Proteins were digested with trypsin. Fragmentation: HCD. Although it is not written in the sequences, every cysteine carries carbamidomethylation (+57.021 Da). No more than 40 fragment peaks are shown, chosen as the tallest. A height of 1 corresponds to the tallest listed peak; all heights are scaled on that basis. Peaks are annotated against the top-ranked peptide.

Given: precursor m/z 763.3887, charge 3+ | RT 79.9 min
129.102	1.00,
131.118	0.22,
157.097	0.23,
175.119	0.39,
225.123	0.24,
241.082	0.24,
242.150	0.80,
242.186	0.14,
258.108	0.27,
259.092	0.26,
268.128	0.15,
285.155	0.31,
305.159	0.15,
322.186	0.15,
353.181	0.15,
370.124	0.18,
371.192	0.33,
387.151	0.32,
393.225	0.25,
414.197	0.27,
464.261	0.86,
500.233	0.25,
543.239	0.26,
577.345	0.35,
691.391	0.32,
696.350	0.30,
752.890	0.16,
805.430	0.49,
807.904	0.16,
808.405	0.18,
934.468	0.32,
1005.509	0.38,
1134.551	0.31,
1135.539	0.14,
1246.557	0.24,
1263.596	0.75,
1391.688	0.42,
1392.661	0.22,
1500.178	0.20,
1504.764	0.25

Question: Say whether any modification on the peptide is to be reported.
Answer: The answer is yes: carbamylation on the N-terminus.

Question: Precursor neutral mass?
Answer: 2287.144 Da, calculated as (m/z − 1.00728) × 3.

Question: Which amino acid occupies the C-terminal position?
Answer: It is arginine (R).

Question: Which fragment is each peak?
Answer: y1 175.119 | y2 322.186 | y3 393.225 | y4 464.261 | y5 577.345 | y6 691.391 | y7 805.430 | y8 934.468 | y9 1005.509 | y10 1134.551 | y11 1263.596 | y12 1391.688 | y12^2+ 696.350 | y13 1504.764 | y13^2+ 752.890 | b1 157.097 | b2 285.155 | b3 414.197 | b4 543.239 | y2-NH3 305.159 | y11-NH3 1246.557 | y14-NH3^2+ 808.405 | b2-NH3 268.128 | a1 129.102 | EE-H2O internal 241.082 | IQ internal 242.150 | LK internal 242.186 | QE internal 258.108 | EE internal 259.092 | EIQ-H2O internal 353.181 | EIQ internal 371.192 | QEE internal 387.151 | QEEI internal 500.233

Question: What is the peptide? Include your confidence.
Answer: [Carbamyl]-LQEEIQLKEEAENNLAAFR
P(correct): 99%

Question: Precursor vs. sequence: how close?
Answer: Computed m/z 763.3888, giving -0.1 ppm error.

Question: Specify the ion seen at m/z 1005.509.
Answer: m/z 1005.509 is assigned as y9, that is, the last 9 residues (AENNLAAFR), charge 1+.

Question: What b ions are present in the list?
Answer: b1, b2, b3 and b4.